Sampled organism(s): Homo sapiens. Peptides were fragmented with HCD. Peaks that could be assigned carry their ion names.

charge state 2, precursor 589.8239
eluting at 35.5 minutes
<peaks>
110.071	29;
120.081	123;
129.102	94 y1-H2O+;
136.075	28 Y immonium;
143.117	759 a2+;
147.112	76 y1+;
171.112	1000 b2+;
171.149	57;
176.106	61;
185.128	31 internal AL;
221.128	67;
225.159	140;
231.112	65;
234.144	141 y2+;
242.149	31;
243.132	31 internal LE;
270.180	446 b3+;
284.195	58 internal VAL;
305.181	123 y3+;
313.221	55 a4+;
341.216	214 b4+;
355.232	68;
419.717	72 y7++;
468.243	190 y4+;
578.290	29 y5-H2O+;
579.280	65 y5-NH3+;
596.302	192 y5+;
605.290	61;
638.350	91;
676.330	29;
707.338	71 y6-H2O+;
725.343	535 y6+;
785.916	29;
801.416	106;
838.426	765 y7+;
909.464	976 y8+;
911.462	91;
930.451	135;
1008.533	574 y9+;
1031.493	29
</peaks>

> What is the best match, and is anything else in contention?
AVVALEQYASK
Reliability: 0.99

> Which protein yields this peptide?
Zinc finger protein 76 (ZNF76, P36508), residues 134 to 144.

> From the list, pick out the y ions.
y1, y2, y3, y4, y5, y6, y7, y8 and y9.

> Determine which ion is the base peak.
At m/z 171.112: b2+, corresponding to the first 2 residues (AV), charge 1+.